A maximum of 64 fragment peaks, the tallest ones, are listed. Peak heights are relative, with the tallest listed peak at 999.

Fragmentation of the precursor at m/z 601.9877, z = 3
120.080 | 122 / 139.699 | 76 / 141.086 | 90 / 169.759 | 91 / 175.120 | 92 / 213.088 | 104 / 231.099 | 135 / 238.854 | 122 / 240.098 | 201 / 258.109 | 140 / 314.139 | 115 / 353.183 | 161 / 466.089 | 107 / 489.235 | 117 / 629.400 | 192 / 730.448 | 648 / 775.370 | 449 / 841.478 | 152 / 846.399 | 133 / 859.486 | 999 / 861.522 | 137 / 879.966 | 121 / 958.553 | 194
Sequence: EQLFQEAVETLQQLK
Reliability: probable
Precursor mass error: -0.1 ppm
Bonds covered: 6 of 14
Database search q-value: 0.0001
Order not fixed by the main ion series: E1-Q2, L3-E6, L11-K15
Assigned peaks:
120.080 | 122 (immonium F) / 139.699 | 76 (unassigned) / 141.086 | 90 (unassigned) / 169.759 | 91 (unassigned) / 175.120 | 92 (unassigned) / 213.088 | 104 (ET-H2O internal) / 231.099 | 135 (ET internal) / 238.854 | 122 (unassigned) / 240.098 | 201 (b2-H2O) / 258.109 | 140 (b2) / 314.139 | 115 (unassigned) / 353.183 | 161 (b3-H2O) / 466.089 | 107 (unassigned) / 489.235 | 117 (unassigned) / 629.400 | 192 (y5) / 730.448 | 648 (y6) / 775.370 | 449 (b6) / 841.478 | 152 (y7-H2O) / 846.399 | 133 (b7) / 859.486 | 999 (y7) / 861.522 | 137 (unassigned) / 879.966 | 121 (unassigned) / 958.553 | 194 (y8)

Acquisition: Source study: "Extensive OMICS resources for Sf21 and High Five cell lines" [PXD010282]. Organisms in this study: Spodoptera frugiperda and Trichoplusia ni. Sample details: strain: High Five; material: cells; extract: tryptic peptides, high pH reversed-phase prefractionated; method: MaxQuant Andromeda peak list, HCD FTMS. Cleavage enzyme: trypsin. These are deconvoluted peaks, so an ion of higher charge, the precursor included, can appear at its 1+ m/z.